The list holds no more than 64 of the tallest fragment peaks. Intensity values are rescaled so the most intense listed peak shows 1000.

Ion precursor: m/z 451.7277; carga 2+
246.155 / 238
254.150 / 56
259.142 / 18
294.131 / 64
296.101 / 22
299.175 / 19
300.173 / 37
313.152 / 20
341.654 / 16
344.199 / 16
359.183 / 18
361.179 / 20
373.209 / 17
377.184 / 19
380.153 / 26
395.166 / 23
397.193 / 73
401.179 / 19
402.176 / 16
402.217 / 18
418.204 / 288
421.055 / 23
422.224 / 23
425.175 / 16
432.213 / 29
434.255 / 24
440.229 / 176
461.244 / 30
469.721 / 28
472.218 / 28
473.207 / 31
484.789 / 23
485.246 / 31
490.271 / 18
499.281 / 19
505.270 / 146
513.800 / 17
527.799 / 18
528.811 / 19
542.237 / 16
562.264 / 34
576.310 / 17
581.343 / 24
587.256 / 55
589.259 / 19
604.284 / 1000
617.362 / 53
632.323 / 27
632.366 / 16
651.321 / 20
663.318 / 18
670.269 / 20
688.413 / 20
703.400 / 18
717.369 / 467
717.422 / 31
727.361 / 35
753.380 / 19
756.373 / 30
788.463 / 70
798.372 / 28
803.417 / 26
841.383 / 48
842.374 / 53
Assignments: 246.155 y2, 294.131 y5-NH3++, 299.175 b3, 300.173 LW internal, 359.183 y6++, 361.179 y3, 401.179 y4-NH3, 418.204 y4, 472.218 LWGD internal, 485.246 b4, 587.256 y5-NH3, 604.284 y5, 717.369 y6
Candidates, best first:
1. ANLWGDAR | very strong, 99%
Calculated monoisotopic mass: 901.4406 Da | Error: +0.3 ppm | Share of listed intensity explained: 58% | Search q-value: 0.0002 | Species: Caulobacter vibrioides | Precursor neutral mass: 901.441 Da | Order taken from the database: A1-N2, A7-R8

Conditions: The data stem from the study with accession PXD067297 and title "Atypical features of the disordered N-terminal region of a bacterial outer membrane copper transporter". Biological source: Caulobacter vibrioides NA1000. The sample: strain: NA1000; medium: PYE. The proteins had been digested by trypsin. Data were collected on timsTOF Pro.